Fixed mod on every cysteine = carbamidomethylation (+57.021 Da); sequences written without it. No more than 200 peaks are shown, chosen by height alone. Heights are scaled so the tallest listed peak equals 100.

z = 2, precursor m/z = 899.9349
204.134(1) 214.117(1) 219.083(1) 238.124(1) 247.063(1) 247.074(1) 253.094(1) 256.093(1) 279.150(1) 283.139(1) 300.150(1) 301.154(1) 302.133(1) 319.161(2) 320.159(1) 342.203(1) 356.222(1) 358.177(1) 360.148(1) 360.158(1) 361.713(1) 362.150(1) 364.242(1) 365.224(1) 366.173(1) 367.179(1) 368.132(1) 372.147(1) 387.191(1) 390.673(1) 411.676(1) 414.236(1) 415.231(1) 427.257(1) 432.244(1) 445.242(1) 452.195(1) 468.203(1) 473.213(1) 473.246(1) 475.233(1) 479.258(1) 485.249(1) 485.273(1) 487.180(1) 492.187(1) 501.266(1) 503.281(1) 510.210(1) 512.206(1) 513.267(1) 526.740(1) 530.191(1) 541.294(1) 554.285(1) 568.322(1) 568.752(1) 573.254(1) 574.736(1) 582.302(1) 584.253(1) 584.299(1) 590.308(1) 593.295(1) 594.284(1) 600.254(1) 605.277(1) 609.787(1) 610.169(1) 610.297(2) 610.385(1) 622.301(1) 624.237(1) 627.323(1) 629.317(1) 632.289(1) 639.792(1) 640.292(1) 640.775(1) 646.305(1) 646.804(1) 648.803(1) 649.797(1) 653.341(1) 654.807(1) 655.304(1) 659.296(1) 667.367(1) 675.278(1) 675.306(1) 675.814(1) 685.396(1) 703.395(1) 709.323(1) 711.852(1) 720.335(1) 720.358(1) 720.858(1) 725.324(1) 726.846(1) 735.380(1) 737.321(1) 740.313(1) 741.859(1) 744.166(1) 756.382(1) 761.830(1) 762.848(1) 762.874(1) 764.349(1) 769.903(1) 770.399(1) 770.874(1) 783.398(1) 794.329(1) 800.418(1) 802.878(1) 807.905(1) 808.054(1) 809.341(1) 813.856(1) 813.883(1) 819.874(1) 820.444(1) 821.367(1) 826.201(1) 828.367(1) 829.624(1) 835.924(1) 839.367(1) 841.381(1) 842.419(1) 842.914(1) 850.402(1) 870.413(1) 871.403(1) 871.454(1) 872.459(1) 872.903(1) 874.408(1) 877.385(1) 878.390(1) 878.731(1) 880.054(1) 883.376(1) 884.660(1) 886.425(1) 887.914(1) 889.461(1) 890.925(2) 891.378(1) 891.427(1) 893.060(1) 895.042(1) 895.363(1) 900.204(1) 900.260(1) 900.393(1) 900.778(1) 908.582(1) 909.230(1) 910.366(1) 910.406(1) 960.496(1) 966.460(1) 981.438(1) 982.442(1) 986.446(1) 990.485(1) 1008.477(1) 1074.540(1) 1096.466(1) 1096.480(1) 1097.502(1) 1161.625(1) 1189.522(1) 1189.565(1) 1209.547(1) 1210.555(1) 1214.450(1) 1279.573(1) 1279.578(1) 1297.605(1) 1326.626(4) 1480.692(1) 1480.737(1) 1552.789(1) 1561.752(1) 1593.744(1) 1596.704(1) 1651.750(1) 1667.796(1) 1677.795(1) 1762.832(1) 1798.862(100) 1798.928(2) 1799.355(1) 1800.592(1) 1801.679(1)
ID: MDIIHDNAADLSALN(+0.98)GK
Confidence: 0.85
Mods: deamidation on N15; Molecular formula: C75H123N21O28S; Precursor mass error: -0.8 ppm; Matched intensity: 90%; Bonds covered: 14 of 16; From protein: Ketol-acid reductoisomerase (NADP(+)) (ilvC, B2URB8); Position in protein: 1-17
Labelled peaks:
- y2, 204.13
- b2, 247.07
- y3-NH3, 302.13
- y3, 319.16
- b3, 360.16
- y4-H2O, 414.24
- y4, 432.24
- b4, 473.25
- y5, 503.28
- a5, 582.30
- y6, 590.31
- b11++, 605.28
- b5, 610.30
- b12-H2O++, 639.79
- b12-H2O++ isotope, 640.29
- b12++, 648.80
- y13-H2O++, 654.81
- y13-H2O++ isotope, 655.30
- b13-H2O++, 675.31
- y7, 703.40
- y14-NH3++, 711.85
- y14++, 720.36
- y14++ isotope, 720.86
- b6, 725.32
- y8-H2O, 800.42
- b7-H2O, 821.37
- b7, 839.37
- y9-H2O, 871.45
- y9-H2O isotope, 872.46
- y9, 889.46
- parent-H2O++, 890.93
- parent-H2O++ isotope, 891.43
- b8, 910.41
- y10, 960.50
- b9, 981.44
- b9 isotope, 982.44
- y11, 1074.54
- b10, 1096.47
- y12, 1189.57
- b11, 1209.55
- b11 isotope, 1210.56
- y13, 1326.63
- b14, 1480.69
- y15, 1552.79
- parent, 1798.86

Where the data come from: Sample species: Akkermansia muciniphila ATCC BAA-835. Sample conditions: strain: ATCC BAA-835; treatment: monoculture; medium: BHI base medium; material: cell pellet; time: 24 h. Protein cleavage by trypsin. Instrument: timsTOF Pro.